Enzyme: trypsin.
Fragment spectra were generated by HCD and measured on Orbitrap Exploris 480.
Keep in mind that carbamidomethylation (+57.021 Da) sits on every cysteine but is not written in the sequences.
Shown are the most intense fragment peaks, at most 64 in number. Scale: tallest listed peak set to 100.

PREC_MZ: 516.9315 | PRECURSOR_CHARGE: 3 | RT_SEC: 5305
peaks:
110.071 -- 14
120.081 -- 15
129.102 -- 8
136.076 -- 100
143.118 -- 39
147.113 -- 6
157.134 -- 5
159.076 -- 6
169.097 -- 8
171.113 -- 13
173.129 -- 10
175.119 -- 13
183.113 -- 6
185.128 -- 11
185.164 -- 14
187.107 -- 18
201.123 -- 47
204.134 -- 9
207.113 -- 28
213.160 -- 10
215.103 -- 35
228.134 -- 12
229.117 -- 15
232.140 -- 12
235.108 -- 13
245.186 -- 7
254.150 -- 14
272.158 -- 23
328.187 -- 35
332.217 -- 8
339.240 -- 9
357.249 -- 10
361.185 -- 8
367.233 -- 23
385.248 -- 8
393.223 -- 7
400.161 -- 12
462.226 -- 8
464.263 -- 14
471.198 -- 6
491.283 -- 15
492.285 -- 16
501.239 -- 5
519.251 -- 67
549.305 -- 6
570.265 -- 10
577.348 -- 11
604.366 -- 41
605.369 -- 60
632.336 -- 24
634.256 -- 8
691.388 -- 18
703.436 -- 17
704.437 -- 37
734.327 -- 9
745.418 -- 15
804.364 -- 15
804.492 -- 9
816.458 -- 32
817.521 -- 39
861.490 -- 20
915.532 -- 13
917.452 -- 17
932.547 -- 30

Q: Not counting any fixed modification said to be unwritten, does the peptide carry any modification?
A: No modifications to list.

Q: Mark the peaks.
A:
* 175.119 = y(1) +R
* 232.140 = y(2) +G
* 361.185 = y(3) +E
* 462.226 = y(4) +T
* 519.251 = y(5) +G
* 632.336 = y(6) +L
* 745.418 = y(7) +L
* 816.458 = y(8) +A
* 915.532 = y(9) +V
* 235.108 = b(2) +YA
* 634.256 = b(5) +DFH
* 804.364 = b(7) +VA
* 917.452 = b(8) +L
* 501.239 = y(5)-H2O
* 207.113 = a(2)
* 254.150 = internal LGT-H2O
* 272.158 = internal LGT
* 385.248 = internal LLGT
* 400.161 = internal DFH
* 471.198 = internal ADFH
* 110.071 = imm(H)
* 120.081 = imm(F)
* 136.076 = imm(Y)

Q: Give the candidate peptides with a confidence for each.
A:
1) YADFHVALLGTEGR: 99%
Further peaks fit a co-eluting peptide: VDLVISSLGK (2+), giving y(1) 147.113, y(2) 204.134, b(2) 215.103, b(3) 328.187, y(5) 491.283, y(6) 604.366, y(7) 703.436